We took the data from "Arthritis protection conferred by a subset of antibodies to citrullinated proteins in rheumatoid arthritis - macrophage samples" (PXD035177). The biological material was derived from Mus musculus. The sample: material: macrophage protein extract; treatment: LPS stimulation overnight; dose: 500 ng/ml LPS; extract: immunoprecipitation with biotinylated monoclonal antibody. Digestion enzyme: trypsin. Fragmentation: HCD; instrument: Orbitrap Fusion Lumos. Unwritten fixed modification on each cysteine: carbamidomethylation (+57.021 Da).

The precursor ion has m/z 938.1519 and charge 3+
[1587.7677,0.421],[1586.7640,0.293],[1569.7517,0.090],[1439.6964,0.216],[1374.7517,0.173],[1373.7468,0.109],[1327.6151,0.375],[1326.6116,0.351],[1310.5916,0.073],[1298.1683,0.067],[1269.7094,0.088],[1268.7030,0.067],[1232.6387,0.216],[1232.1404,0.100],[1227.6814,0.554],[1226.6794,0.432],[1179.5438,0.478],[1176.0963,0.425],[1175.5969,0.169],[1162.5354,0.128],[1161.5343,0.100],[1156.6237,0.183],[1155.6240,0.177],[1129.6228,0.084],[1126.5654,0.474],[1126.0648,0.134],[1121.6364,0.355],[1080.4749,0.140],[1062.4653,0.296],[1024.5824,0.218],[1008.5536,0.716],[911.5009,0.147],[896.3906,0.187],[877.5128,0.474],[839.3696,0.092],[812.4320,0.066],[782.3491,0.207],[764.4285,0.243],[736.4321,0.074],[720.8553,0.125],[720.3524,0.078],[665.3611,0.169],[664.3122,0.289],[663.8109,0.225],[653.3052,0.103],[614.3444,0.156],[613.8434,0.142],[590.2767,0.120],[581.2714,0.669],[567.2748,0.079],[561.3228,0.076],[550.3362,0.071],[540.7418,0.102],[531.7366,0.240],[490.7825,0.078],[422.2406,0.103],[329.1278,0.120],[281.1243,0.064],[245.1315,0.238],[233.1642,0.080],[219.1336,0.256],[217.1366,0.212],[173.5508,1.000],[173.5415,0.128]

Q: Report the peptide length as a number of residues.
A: It contains 26 residues.

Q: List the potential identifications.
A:
1) CPAPNLEGGPSVFIFPPNIKDVLMIS - 0.95

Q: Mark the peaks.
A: y2 219.1336; b3 329.1278; int. PPNI 422.2406; int. PPNIK 550.3362; y11²⁺ 613.8434; y11²⁺ iso1 614.3444; b6 653.3052; int. PPNIKD 665.3611; b7 782.3491; b8 839.3696; b9 896.3906; b11-H2O 1062.4653; b11 1080.4749; b21²⁺ 1126.0648; y10 1129.6228; b12-H2O 1161.5343; b12-H2O iso1 1162.5354; b22²⁺ 1175.5969; b22²⁺ iso1 1176.0963; b12 1179.5438; y11 1226.6794; y11 iso1 1227.6814; b23²⁺ 1232.1404; b23²⁺ iso1 1232.6387; b13 1326.6116; b13 iso1 1327.6151; y12 1373.7468; y12 iso1 1374.7517; b14 1439.6964; b15-NH3 1569.7517; b15 1586.7640; b15 iso1 1587.7677

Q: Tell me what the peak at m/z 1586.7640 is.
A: Peak m/z 1586.7640 -> b15: the first 15 residues (CPAPNLEGGPSVFIF), charge 1+.

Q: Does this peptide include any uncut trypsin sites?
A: The peptide has 1, after K20.

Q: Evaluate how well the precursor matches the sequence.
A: m/z (calc) = 938.1519; error = 0.0 ppm.